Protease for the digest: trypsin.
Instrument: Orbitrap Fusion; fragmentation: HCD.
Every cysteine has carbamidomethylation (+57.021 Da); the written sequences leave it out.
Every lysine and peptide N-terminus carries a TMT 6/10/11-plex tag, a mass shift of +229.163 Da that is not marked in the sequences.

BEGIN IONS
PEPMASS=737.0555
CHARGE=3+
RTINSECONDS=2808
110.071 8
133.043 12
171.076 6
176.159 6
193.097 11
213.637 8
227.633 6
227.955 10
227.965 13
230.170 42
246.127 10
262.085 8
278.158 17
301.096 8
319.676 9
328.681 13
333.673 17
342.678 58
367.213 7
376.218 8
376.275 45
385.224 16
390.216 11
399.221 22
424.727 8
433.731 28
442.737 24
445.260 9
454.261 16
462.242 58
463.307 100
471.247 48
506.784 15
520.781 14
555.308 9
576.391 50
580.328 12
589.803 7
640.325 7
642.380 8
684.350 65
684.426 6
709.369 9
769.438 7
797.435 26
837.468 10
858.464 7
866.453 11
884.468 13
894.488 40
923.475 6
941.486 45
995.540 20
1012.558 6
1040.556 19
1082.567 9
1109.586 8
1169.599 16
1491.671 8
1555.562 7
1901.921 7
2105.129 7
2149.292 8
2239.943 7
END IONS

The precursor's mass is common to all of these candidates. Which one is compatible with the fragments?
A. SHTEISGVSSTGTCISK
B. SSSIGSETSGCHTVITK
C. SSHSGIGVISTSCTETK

Choice A (SHTEISGVSSTGTCISK).

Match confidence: 99%
Annotation:
m/z 463.307: y2+
m/z 684.350: b4+
m/z 342.678: b4++
m/z 462.242: b7-H2O++
m/z 576.391: y3+
m/z 471.247: b7++
m/z 941.486: b7+
m/z 376.275: y1+
m/z 230.170: whole tag
m/z 894.488: y6+
m/z 433.731: b6-H2O++
m/z 797.435: b5+
m/z 442.737: b6++
m/z 399.221: b5++
m/z 995.540: y7+
m/z 1040.556: b8+
m/z 333.673: b4-H2O++
m/z 278.158: b3++
m/z 454.261: b2+
m/z 1169.599: y9+
m/z 520.781: b8++
m/z 884.468: b6+
m/z 133.043: imm(C(cam))
m/z 390.216: b5-H2O++
m/z 866.453: b6-H2O+
m/z 837.468: y5+
m/z 555.308: b3+
m/z 1082.567: y8+
m/z 110.071: imm(H)
m/z 262.085: int TC
m/z 1109.586: b9-H2O+
m/z 769.438: a5+
m/z 227.633: b2++
m/z 1012.558: a8+
m/z 923.475: b7-H2O+